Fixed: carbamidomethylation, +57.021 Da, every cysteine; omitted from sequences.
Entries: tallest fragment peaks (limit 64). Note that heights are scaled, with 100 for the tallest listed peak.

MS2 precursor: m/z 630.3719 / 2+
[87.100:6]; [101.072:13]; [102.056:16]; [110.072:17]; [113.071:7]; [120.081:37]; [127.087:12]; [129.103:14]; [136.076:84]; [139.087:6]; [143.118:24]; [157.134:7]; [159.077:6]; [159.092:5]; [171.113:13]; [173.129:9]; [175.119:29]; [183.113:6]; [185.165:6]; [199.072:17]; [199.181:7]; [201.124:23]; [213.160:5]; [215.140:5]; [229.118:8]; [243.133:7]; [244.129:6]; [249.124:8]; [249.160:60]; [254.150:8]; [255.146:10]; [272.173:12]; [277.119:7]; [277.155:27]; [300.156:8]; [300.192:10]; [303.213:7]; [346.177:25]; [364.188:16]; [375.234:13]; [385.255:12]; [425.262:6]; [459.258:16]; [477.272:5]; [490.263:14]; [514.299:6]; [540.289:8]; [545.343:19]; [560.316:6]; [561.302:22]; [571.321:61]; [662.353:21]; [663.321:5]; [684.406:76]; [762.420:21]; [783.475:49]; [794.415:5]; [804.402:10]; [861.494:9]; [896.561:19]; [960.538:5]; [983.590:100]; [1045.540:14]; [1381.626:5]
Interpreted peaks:
- 175.119: y1 +R
- 272.173: y2 +P
- 385.255: y3 +L
- 514.299: y4 +E
- 571.321: y5 +G
- 684.406: y6 +L
- 783.475: y7 +V
- 896.561: y8 +L
- 983.590: y9 +S
- 277.155: b2 +YL
- 364.188: b3 +S
- 477.272: b4 +L
- 255.146: y2-NH3
- 346.177: b3-H2O
- 459.258: b4-H2O
- 249.160: a2
- 143.118: int(LG-CO)
- 171.113: int(LG)
- 173.129: int(LS-CO)
- 183.113: int(LS-H2O)
- 185.165: int(LV-CO)
- 201.124: int(LS)
- 213.160: int(LV)
- 215.140: int(EL-CO)
- 243.133: int(EL)
- 300.156: int(LGE)
- 300.192: int(SLV)
- 102.056: imm. E
- 136.076: imm. Y
Ranked matches:
  YLSLVLGELPR, near certain
Elemental formula: C59H98N14O16; Calculated monoisotopic mass: 1258.7285 Da; Precursor error: +0.6 ppm; Explained intensity: 66%; Order not shown by the fragments: Y1-L2

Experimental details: Sampled organism(s): Enterobacter cloacae. Experimental condition: strain: ATCC 23355; material: cell lysate; extract: streptavidin enrichment of click-labelled proteins. The enzyme used for digestion was trypsin. Instrument: Q Exactive Plus. Fragment m/z values are singly charged equivalents where a charge could be assigned, and as recorded otherwise.